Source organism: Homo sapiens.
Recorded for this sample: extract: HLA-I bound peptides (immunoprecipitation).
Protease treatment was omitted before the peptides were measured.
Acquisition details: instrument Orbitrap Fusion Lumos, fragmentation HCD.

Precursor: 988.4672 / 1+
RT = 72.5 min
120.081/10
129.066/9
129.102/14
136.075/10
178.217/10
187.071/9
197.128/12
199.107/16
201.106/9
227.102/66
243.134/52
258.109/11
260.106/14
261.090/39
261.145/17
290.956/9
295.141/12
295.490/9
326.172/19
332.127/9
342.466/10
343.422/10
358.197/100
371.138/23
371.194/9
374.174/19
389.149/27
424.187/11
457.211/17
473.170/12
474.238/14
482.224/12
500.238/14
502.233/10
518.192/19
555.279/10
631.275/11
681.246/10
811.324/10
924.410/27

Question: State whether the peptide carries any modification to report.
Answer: No reportable modification.

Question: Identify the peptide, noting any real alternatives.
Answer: GAMELEPEL [very high]

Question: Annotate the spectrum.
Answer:
y3	358.197
y2-H2O	243.134
b4	389.149
b4-H2O	371.138
internal-MEL	374.174
y2	261.145
b3	260.106
a5	474.238
b6	631.275
b5	502.233
internal-AME	332.127
b2	129.066

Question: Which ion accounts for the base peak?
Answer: The signal at m/z 358.197 corresponds to y3, namely the last 3 residues (PEL), charge 1+.